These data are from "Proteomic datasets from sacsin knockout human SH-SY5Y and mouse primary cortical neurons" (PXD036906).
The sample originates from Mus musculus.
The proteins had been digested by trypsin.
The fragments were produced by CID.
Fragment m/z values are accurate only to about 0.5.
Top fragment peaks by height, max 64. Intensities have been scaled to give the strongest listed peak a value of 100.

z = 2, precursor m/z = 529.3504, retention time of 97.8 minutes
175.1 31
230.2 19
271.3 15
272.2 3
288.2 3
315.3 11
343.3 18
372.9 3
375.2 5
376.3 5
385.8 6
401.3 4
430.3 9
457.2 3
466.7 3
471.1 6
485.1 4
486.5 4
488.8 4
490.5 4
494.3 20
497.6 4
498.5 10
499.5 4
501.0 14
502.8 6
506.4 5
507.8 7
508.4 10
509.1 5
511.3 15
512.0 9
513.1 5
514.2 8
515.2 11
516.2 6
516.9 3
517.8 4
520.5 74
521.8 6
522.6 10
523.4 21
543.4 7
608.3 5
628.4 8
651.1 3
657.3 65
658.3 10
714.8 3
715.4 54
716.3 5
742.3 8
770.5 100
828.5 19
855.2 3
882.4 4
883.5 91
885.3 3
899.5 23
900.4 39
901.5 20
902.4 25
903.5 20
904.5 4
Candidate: (tmt)-LSLNILR
ID confidence: firm, 99%
Modified residues: a TMT 6/10/11-plex tag on the N-terminus | Calculated mass: 1056.6858 Da | Precursor error: +0.4 ppm | Matched intensity: 54%
Explained peaks: 175.1 -> y1, 288.2 -> y2, 315.3 -> a1, 343.3 -> b1, 401.3 -> y3, 430.3 -> b2, 515.2 -> y4 or a3, 520.5 -> prec-H2O++, 543.4 -> b3, 628.4 -> y5, 657.3 -> b4, 658.3 -> b4 isotope, 715.4 -> y6, 716.3 -> y6 isotope, 770.5 -> b5, 883.5 -> b6